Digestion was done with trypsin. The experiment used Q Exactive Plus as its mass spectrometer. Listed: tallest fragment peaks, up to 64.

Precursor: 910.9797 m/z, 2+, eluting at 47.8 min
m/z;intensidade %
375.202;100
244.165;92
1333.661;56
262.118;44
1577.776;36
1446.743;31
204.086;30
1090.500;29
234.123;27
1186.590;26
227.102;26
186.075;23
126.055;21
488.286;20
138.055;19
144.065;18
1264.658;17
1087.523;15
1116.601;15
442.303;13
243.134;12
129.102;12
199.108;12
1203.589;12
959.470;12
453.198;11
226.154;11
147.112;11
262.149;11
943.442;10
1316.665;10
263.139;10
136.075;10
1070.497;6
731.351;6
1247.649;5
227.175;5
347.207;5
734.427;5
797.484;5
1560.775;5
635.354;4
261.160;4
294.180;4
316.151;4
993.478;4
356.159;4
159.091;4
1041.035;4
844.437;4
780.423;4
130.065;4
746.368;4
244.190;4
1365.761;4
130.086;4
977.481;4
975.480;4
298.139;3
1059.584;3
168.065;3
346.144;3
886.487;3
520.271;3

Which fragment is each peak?
129.102 y1-H2O | 130.086 y1-NH3 | 147.112 y1 | 226.154 y2-H2O | 227.175 int. LI | 234.123 a2 | 244.165 y2 | 261.160 int. FL | 262.118 b2 | 347.207 a3 | 375.202 b3 | 488.286 b4 | 635.354 b5 | 731.351 y6 | 734.427 b6 | 780.423 y13^2 | 844.437 y7 | 959.470 y8 | 1070.497 y9-NH3 | 1087.523 y9 | 1186.590 y10 | 1333.661 y11 | 1446.743 y12 | 1577.776 b13

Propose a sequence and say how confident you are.
NFLIFVQDIKEDDPK [confident]
Another precursor seems to contribute: ELMAEMGFDGANLPVVK (2+), giving 243.134 b2 | 442.303 y4 | 797.484 y8 | 1059.584 y10 | 1116.601 y11 | 1247.649 y12